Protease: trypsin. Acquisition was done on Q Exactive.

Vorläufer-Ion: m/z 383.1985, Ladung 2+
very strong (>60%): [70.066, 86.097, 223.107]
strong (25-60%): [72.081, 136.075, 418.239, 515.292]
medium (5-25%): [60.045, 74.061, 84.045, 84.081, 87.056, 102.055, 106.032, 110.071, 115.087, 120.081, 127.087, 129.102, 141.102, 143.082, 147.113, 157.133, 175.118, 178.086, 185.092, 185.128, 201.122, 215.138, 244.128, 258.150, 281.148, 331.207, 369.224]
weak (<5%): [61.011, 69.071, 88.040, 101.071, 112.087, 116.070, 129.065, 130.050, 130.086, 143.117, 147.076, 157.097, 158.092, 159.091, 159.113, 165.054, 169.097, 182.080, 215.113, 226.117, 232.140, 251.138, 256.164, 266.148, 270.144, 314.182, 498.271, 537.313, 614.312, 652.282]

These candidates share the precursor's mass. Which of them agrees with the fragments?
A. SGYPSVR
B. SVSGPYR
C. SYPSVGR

Answer: C

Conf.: confident
Ions assigned: 60.045 a1; 70.066 immonium P; 72.081 immonium V; 112.087 immonium R-NH3; 129.102 VG-CO internal; 136.075 immonium Y; 157.097 VG internal; 158.092 y1-NH3; 175.118 y1; 185.092 PS internal; 215.113 y2-NH3; 223.107 a2; 226.117 SVG-H2O internal; 232.140 y2; 244.128 SVG internal; 258.150 y5++; 314.182 y3-NH3; 331.207 y3; 418.239 y4; 515.292 y5